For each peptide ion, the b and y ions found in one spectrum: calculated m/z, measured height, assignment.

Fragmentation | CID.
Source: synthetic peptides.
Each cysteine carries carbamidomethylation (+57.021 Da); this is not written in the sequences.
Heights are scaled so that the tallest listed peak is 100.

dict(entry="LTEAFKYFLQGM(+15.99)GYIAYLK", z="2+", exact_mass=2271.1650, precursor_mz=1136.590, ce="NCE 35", msms=[(1031.523, 100, "y9"), (1582.797, 83, "y13"), (1419.734, 72, "y12"), (1113.598, 59, "b9"), (1272.666, 55, "y11"), (1241.656, 54, "b10"), (853.445, 50, "b7"), (1000.514, 45, "b8"), (965.003, 40, "y16++"), (827.466, 36, "y7"), (494.297, 31, "y4"), (1159.582, 31, "y10"), (423.260, 23, "y3"), (607.381, 22, "y5"), (929.484, 21, "y15++"), (1080.048, 21, "y18++"), (1006.995, 19, "b17++"), (1029.524, 19, "y17++"), (974.502, 18, "y8"), (562.287, 17, "b5"), (770.445, 17, "y6"), (855.950, 15, "y14++"), (1778.882, 15, "b15"), (690.382, 14, "b6"), (1849.919, 14, "b16"), (1445.713, 13, "b12"), (1710.892, 13, "y14"), (1063.537, 10, "b18++"), (1298.678, 10, "b11"), (925.463, 8, "b16++"), (1665.798, 8, "b14"), (723.360, 6, "b12++"), (415.219, 5, "b4"), (516.265, 5, "y9++"), (833.403, 5, "b14++"), (621.332, 4, "b10++"), (649.843, 4, "b11++"), (751.871, 4, "b13++"), (889.945, 4, "b15++"), (1502.735, 4, "b13"), (1857.961, 4, "y15"), (344.182, 3, "b3"), (580.294, 3, "y10++"), (636.836, 3, "y11++"), (791.902, 3, "y13++"), (710.371, 1, "y12++")])

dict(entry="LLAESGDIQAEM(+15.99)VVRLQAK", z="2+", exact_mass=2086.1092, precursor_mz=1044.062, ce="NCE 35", msms=[(1401.788, 100, "y12"), (615.394, 83, "y5"), (971.009, 83, "b18++"), (686.336, 67, "b7"), (701.398, 67, "y12++"), (935.491, 67, "b17++"), (960.566, 67, "y8"), (1089.609, 67, "y9"), (1160.646, 67, "y10"), (1288.704, 67, "y11"), (799.420, 50, "b8"), (830.938, 50, "y15++"), (930.978, 50, "y17++"), (998.515, 50, "b10"), (459.293, 33, "y4"), (714.462, 33, "y6"), (813.531, 33, "y7"), (871.461, 33, "b16++"), (927.478, 33, "b9"), (1472.730, 33, "b14"), (1628.831, 33, "b15"), (758.911, 17, "y13++"), (787.422, 17, "y14++"), (814.919, 17, "b15++"), (895.459, 17, "y16++"), (1573.837, 17, "y14")])

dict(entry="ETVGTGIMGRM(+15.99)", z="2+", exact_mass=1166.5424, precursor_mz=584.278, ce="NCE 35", msms=[(510.216, 100, "y4"), (379.176, 75, "y3"), (680.322, 69, "y6"), (838.391, 44, "y8"), (469.233, 33, "y9++"), (623.300, 18, "y5"), (781.370, 16, "y7"), (1002.504, 14, "b10"), (419.699, 13, "y8++"), (312.154, 12, "y5++"), (789.381, 10, "b8"), (488.235, 8, "b5"), (658.341, 8, "b7"), (937.459, 8, "y9"), (322.154, 5, "y2"), (501.755, 4, "b10++"), (519.757, 4, "y10++"), (545.257, 4, "b6"), (391.188, 3, "y7++"), (166.053, 2, "y1"), (231.098, 2, "b2"), (330.166, 2, "b3"), (387.187, 2, "b4"), (340.665, 1, "y6++")])

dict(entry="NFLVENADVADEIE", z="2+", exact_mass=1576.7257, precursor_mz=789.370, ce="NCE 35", msms=[(1317.596, 100, "b12"), (1002.489, 93, "b9"), (1316.622, 87, "y12"), (576.251, 63, "y5"), (1104.469, 63, "y10"), (1073.526, 50, "b10"), (975.427, 34, "y9"), (505.214, 25, "y4"), (603.314, 25, "b5"), (474.271, 23, "b4"), (675.320, 23, "y6"), (375.203, 21, "b3"), (903.421, 18, "b8"), (1430.680, 18, "b13"), (717.357, 16, "b6"), (1188.553, 16, "b11"), (1203.538, 16, "y11"), (261.145, 11, "y2"), (861.384, 11, "y8"), (262.119, 5, "b2"), (390.187, 5, "y3")])

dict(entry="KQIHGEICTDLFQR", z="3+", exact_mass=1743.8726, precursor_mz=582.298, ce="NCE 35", msms=[(483.745, 100, "b8++"), (779.405, 98, "y6"), (403.730, 69, "b7++"), (450.246, 67, "y3"), (648.324, 64, "b11++"), (678.357, 61, "y5"), (563.330, 56, "y4"), (534.269, 48, "b9++"), (939.435, 48, "y7"), (470.221, 41, "y7++"), (564.325, 41, "b5"), (688.325, 41, "y11++"), (591.782, 37, "b10++"), (507.304, 36, "b4"), (806.452, 33, "b7"), (347.188, 28, "b6++"), (693.368, 27, "b6"), (721.858, 25, "b12++"), (526.763, 24, "y8++"), (808.896, 21, "y13++"), (785.888, 19, "b13++"), (303.178, 16, "y2"), (390.206, 16, "y6++"), (370.245, 12, "b3"), (619.795, 9, "y10++"), (744.867, 9, "y12++"), (1052.519, 7, "y8"), (966.483, 6, "b8"), (175.119, 5, "y1"), (1238.583, 4, "y10"), (254.156, 3, "b4++"), (225.627, 2, "y3++"), (257.161, 2, "b2"), (282.169, 2, "y4++"), (1182.557, 2, "b10"), (282.666, 1, "b5++"), (339.682, 1, "y5++")])

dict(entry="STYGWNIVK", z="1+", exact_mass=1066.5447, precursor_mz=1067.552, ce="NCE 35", msms=[(822.378, 100, "b7"), (716.409, 59, "y6"), (879.472, 56, "y7"), (921.446, 44, "b8"), (473.308, 40, "y4"), (709.294, 25, "b6"), (659.388, 19, "y5"), (595.251, 16, "b5"), (359.265, 8, "y3"), (980.520, 5, "y8"), (409.172, 4, "b4"), (352.150, 2, "b3")])

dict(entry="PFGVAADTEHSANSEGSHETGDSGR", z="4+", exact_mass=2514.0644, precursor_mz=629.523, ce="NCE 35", msms=[(757.655, 100, "y23+++"), (806.678, 59, "y24+++"), (619.925, 51, "y18+++"), (705.625, 37, "y21+++"), (745.809, 17, "y15++"), (681.946, 14, "y20+++"), (543.293, 13, "b6"), (592.269, 13, "y6"), (814.338, 13, "y16++"), (319.172, 12, "y3"), (732.974, 12, "b22+++"), (738.648, 12, "y22+++"), (217.603, 10, "y4++"), (658.320, 10, "b7"), (245.128, 9, "b2"), (586.242, 9, "y17+++"), (401.218, 8, "b4"), (501.715, 8, "y10++"), (598.927, 8, "b18+++"), (702.293, 8, "y14++"), (721.311, 8, "y7"), (556.754, 7, "b11++"), (609.753, 7, "y12++"), (302.150, 6, "b3"), (829.358, 6, "b17++"), (429.689, 5, "y8++"), (513.238, 5, "b10++"), (566.237, 5, "y11++"), (986.897, 5, "y19++"), (472.255, 4, "b5"), (497.542, 4, "y15+++"), (666.774, 4, "y13++"), (675.624, 4, "b20+++"), (761.984, 4, "b23+++"), (473.205, 3, "y9++"), (491.221, 3, "y5"), (641.942, 3, "b19+++"), (759.367, 3, "b8"), (780.992, 3, "b24+++"), (785.842, 3, "b16++"), (929.383, 3, "y18++"), (1022.415, 3, "y20++"), (434.199, 2, "y4"), (649.294, 2, "b13++"), (692.810, 2, "b14++"), (694.631, 2, "b21+++"), (858.370, 2, "y8"), (878.859, 2, "y17++"), (888.410, 2, "b9"), (1041.443, 2, "b21++"), (1057.934, 2, "y21++"), (246.114, 1, "y5++"), (296.638, 1, "y6++"), (315.806, 1, "y9+++"), (468.531, 1, "y14+++")])

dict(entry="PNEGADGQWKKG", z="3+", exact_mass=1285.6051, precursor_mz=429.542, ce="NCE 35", msms=[(352.198, 100, "y6++"), (595.283, 38, "y11++"), (473.741, 30, "y9++"), (538.262, 28, "y10++"), (584.231, 21, "b6"), (341.146, 14, "b3"), (518.309, 12, "y4"), (212.103, 10, "b2"), (409.711, 7, "y7++"), (398.167, 6, "b4"), (204.134, 5, "y2"), (703.389, 5, "y6"), (332.229, 4, "y3"), (445.230, 4, "y8++"), (469.204, 4, "b5"), (542.246, 3, "b10++"), (606.294, 3, "b11++"), (166.618, 2, "y3++"), (259.658, 2, "y4++"), (323.687, 2, "y5++"), (641.253, 2, "b7"), (646.367, 1, "y5"), (769.311, 1, "b8"), (818.416, 1, "y7"), (946.474, 1, "y9")])

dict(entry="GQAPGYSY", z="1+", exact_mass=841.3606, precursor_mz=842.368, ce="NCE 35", msms=[(586.251, 100, "y5"), (657.288, 21, "y6"), (661.294, 16, "b7"), (574.262, 15, "b6")])

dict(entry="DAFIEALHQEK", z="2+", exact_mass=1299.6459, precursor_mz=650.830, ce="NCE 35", msms=[(854.437, 100, "y7"), (557.798, 77, "y9++"), (593.317, 65, "y10++"), (725.394, 60, "y6"), (541.273, 54, "y4"), (967.521, 42, "y8"), (334.140, 41, "b3"), (484.264, 24, "y8++"), (897.446, 19, "b8"), (1154.548, 19, "b10"), (404.214, 15, "y3"), (576.266, 15, "b5"), (760.388, 15, "b7"), (447.224, 12, "b4"), (1025.505, 12, "b9"), (577.777, 10, "b10++"), (276.155, 5, "y2"), (1114.589, 5, "y9"), (427.722, 4, "y7++"), (513.256, 4, "b9++"), (449.227, 3, "b8++"), (187.071, 2, "b2"), (327.682, 2, "y5++"), (363.201, 2, "y6++"), (654.357, 2, "y5")])

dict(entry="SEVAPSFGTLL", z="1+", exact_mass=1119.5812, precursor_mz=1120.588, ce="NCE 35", msms=[(734.408, 100, "y7"), (989.494, 80, "b10"), (805.445, 31, "y8"), (876.410, 18, "b9"), (718.341, 11, "b7"), (550.324, 5, "y5"), (775.362, 5, "b8"), (904.514, 5, "y9"), (571.272, 1, "b6")])

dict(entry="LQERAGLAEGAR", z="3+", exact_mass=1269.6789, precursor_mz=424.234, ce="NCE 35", msms=[(515.275, 100, "y10++"), (303.178, 26, "y3"), (432.220, 24, "y4"), (503.257, 22, "y5"), (579.305, 21, "y11++"), (242.150, 18, "b2"), (371.193, 18, "b3"), (384.722, 12, "b7++"), (484.762, 12, "b9++"), (252.132, 7, "y5++"), (768.436, 7, "b7"), (450.754, 5, "y9++"), (655.352, 5, "b6"), (598.331, 3, "b5"), (839.473, 3, "b8"), (175.119, 2, "y1"), (308.674, 2, "y6++"), (328.180, 2, "b6++"), (527.294, 2, "b4"), (616.341, 2, "y6"), (246.156, 1, "y2"), (299.669, 1, "b5++"), (372.704, 1, "y8++")])

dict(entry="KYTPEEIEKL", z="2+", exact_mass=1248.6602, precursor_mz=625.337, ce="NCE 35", msms=[(1121.573, 100, "y9"), (990.478, 98, "b8"), (857.461, 92, "y7"), (958.509, 75, "y8"), (861.435, 40, "b7"), (393.213, 34, "b3"), (748.351, 23, "b6"), (292.166, 22, "b2"), (559.790, 20, "b9++"), (502.324, 17, "y4"), (260.197, 15, "y2"), (1118.573, 12, "b9"), (389.239, 7, "y3"), (619.309, 5, "b5"), (631.366, 4, "y5"), (429.234, 3, "y7++"), (760.409, 3, "y6"), (479.758, 2, "y8++"), (495.743, 1, "b8++")])